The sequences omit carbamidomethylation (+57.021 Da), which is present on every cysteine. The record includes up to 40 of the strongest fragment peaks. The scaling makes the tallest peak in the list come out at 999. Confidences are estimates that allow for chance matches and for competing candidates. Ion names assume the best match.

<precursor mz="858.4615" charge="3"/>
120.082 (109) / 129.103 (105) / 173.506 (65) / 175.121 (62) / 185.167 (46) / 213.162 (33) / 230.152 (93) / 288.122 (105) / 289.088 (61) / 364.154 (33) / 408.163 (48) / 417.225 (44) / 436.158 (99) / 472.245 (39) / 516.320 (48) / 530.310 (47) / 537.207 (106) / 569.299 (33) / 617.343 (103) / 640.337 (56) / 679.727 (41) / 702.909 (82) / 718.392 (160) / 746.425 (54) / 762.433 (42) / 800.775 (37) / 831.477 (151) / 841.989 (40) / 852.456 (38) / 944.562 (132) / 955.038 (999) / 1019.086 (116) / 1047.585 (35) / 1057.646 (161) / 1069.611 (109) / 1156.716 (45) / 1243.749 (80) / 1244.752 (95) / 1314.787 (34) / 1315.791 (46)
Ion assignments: y16(2+) (955.038) | y17(2+) (1019.086) | imm(F) (120.082) | y18(2+) (1069.611) | b4 (537.207) | b3 (436.158) | int. TK (230.152) | y1 (175.121) | b2 (289.088) | a3 (408.163) | y4 (516.320) | int. VL-CO (185.167) | y19(3+) (762.433) | y14(2+) (841.989) | precursor-H2O(3+) (852.456) | y20(3+) (800.775) | int. DFT (364.154) | int. VL (213.162)
Sequence: [+42.0106]-MDFTKPETVLNLQNIRDELVR
Posterior probability: 0.90
Formula: C112H185N31O36S
Theoretical neutral mass: 2572.3319 Da
Mass error: +11.9 ppm
Explained intensity: 55%
Bond coverage: 8 of 20
Taxon: Saccharomyces cerevisiae
Measured neutral mass: 2572.363 Da

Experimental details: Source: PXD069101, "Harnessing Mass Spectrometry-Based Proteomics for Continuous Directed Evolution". The material is from Saccharomyces cerevisiae. Sample conditions: method: nano C18 LC, Orbitrap Fusion DDA, label-free. Peptides were produced with trypsin as the protease. The fragmentation method was HCD.